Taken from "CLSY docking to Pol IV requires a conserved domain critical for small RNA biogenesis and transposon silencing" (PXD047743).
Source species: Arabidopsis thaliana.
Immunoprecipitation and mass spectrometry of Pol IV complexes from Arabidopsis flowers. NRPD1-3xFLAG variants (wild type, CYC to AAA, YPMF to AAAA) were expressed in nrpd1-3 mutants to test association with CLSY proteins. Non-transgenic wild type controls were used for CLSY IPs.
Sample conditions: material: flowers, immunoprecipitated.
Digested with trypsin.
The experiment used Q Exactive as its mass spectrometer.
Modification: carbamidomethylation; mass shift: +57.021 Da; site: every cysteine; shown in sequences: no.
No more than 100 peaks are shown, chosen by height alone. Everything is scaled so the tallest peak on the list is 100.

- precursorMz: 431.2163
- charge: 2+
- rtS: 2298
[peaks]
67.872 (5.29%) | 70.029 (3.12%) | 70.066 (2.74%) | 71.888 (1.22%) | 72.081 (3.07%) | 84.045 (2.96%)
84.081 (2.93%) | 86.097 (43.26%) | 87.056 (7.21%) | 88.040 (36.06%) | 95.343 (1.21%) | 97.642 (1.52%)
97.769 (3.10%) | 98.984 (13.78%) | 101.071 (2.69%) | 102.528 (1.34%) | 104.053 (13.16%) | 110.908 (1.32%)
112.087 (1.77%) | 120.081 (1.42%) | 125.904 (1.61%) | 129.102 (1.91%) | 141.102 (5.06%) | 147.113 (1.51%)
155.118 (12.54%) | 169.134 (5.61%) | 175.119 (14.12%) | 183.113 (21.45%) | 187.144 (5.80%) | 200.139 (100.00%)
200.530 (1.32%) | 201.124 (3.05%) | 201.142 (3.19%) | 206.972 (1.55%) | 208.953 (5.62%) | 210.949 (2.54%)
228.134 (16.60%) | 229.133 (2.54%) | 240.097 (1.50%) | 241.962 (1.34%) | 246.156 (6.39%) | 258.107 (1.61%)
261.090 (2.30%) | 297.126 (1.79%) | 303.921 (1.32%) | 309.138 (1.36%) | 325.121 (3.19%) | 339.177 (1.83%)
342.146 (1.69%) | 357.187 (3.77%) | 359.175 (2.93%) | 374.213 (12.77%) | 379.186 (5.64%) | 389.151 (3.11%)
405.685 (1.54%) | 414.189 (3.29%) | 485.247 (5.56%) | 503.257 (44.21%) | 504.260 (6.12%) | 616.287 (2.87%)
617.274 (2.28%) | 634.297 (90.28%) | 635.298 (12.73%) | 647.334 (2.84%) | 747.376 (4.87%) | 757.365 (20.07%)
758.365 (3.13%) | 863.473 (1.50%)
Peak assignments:
175.119	y1 +R
246.156	y2 +A
374.213	y3 +Q
503.257	y4 +E
634.297	y5 +M
747.376	y6 +L
228.134	b2 +NL
359.175	b3 +M
229.133	y2-NH3
357.187	y3-NH3
485.247	y4-H2O
617.274	y5-NH3
309.138	y5-NH3++
342.146	b3-NH3
87.056	a1
200.139	a2
240.097	internal EQ-H2O
258.107	internal EQ
261.090	internal ME
389.151	internal MEQ
84.045	immonium E-H2O
86.097	immonium L/I
101.071	immonium Q
104.053	immonium M
112.087	immonium R-NH3
201.142	a2 isotope
504.260	y4 isotope
635.298	y5 isotope
Peptide: NLMEQAR
Confidence: 99%
Mods: none
Calculated monoisotopic mass: 860.4174 Da
Precursor mass error: +0.7 ppm
Matched intensity: 67%
Residues whose order the peaks leave open: none